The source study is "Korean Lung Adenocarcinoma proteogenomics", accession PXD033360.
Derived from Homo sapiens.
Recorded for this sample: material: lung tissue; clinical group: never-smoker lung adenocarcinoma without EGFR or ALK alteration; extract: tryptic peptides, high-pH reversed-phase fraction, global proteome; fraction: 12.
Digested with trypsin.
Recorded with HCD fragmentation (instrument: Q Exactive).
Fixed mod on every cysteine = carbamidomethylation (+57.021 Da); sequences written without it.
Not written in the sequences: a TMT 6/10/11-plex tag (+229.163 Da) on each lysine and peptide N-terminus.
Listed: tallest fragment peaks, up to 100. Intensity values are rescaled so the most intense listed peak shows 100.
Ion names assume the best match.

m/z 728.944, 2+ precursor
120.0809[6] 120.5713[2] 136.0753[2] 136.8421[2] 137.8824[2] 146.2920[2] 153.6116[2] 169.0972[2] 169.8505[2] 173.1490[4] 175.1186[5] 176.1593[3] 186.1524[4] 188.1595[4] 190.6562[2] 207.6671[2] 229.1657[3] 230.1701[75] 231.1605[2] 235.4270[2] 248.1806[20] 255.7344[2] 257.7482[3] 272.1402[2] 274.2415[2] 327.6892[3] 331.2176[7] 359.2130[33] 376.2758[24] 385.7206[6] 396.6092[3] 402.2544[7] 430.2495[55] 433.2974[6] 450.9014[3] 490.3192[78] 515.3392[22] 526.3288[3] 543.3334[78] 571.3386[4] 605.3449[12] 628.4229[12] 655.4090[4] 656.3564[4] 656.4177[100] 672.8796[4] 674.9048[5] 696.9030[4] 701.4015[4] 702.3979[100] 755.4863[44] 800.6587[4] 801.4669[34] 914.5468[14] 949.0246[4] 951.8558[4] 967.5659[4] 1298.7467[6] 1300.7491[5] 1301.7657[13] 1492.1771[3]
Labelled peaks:
  376.28 y1+ +K
  433.30 y2+ +G
  490.32 y3+ +G
  605.34 y4+ +D
  702.40 y5+ +P
  801.47 y6+ +V
  914.55 y7+ +L
  359.21 b1+ +E
  430.25 b2+ +A
  543.33 b3+ +L
  656.42 b4+ +L
  755.49 b5+ +V
  967.57 b7+ +PD
  331.22 a1+
  402.25 a2+
  515.34 a3+
  628.42 a4+
  230.17 intact tag
Top hit: EALLVPDGGK
Confidence in the match: very strong, 99%
Alternatives: none close
Elemental formula: C60[13C]8H115N13[15N]2O19 | Bond coverage: 9 of 9 | Species: Homo sapiens | Measured neutral mass: 1455.873 Da | Order taken from the database: none